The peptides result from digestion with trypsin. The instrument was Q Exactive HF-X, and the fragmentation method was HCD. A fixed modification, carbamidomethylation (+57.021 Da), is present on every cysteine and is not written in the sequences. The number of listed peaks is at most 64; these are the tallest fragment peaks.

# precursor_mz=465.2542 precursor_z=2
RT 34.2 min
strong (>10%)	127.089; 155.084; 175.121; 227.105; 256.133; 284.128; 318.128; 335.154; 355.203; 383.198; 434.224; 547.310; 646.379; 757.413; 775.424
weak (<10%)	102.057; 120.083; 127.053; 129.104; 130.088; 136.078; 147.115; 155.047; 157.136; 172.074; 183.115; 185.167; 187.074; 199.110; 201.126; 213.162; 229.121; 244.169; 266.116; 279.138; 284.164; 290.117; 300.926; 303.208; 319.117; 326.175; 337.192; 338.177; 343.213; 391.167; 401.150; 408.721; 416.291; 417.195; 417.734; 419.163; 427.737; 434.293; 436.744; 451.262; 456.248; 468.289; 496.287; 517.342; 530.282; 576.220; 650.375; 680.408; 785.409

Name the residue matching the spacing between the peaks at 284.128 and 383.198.
The match is valine (V): gap 99.070, residue mass 99.068.

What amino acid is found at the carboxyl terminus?
Arginine, i.e. R.

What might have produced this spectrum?
GPEVIVCR, firm, 99%

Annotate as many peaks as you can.
y_1 = 175.121, y_2 = 335.154, y_3 = 434.224, y_4 = 547.310, y_5 = 646.379, y_6 = 775.424, y_7++ = 436.744, b_2 = 155.084, b_3 = 284.128, b_4 = 383.198, b_5 = 496.287, y_2-NH3 = 318.128, y_3-NH3 = 417.195, y_4-NH3 = 530.282, y_6-H2O = 757.413, y_7-H2O++ = 427.737, b_3-H2O = 266.116, a_2 = 127.089, a_3 = 256.133, a_4 = 355.203, a_5 = 468.289, precursor-H2O++ = 456.248, internal VI-CO = 185.167, internal PE-CO = 199.110, internal EV-CO = 201.126, internal VI = 213.162, internal PE = 227.105, internal EV = 229.121, internal PEV = 326.175, immonium E = 102.057

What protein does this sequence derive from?
Acetolactate synthase AlsS (CNY62_11360, A0A1D2LI52, Brochothrix thermosphacta), residues 49 to 56; the same sequence is also encoded elsewhere (other genes: 1).

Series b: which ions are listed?
b2, b3, b4 and b5.

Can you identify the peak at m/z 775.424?
Identity of m/z 775.424: y_6 - the last 6 residues (EVIVCR), charge 1+.

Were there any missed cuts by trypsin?
The peptide contains none.